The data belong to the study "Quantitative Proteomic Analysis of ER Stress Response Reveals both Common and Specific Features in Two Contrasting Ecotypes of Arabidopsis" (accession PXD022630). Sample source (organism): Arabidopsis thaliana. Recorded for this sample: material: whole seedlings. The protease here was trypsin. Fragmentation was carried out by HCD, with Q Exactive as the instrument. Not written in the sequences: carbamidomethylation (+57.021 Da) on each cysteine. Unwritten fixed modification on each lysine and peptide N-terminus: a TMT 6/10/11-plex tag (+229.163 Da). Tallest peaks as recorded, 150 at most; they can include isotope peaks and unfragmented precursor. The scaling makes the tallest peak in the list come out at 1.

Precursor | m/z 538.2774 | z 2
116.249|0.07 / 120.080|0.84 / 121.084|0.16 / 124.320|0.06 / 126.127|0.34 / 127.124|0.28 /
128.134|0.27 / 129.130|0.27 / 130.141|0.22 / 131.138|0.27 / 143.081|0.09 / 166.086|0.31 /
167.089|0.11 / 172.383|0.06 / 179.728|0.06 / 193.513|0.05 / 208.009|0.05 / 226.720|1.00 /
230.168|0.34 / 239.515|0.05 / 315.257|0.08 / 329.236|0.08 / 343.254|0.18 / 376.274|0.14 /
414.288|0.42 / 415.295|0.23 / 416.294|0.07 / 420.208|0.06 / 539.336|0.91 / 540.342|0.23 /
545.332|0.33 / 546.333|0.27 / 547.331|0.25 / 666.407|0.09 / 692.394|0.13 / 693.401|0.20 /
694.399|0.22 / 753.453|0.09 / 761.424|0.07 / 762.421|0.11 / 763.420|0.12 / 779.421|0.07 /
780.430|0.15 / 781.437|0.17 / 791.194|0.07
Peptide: LAMFSMF
Probability: 0.99
Calculated mass: 1074.5445 Da
Mass error: -4.0 ppm
Matched intensity: 51%
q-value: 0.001
Termini: one end was not made by the enzyme
Residues the ladder does not order: none
Labelled peaks: 120.080 immonium F, 414.288 b2, 230.168 tag ion, 126.127 tag reporter, 545.332 b3, 166.086 y1, 127.124 tag reporter, 129.130 tag reporter, 128.134 tag reporter, 131.138 tag reporter, 415.295 b2 iso1, 130.141 tag reporter, 343.254 b1, 121.084 immonium F iso1, 692.394 b4, 315.257 a1, 761.424 b5-H2O, 779.421 b5, 416.294 b2 iso2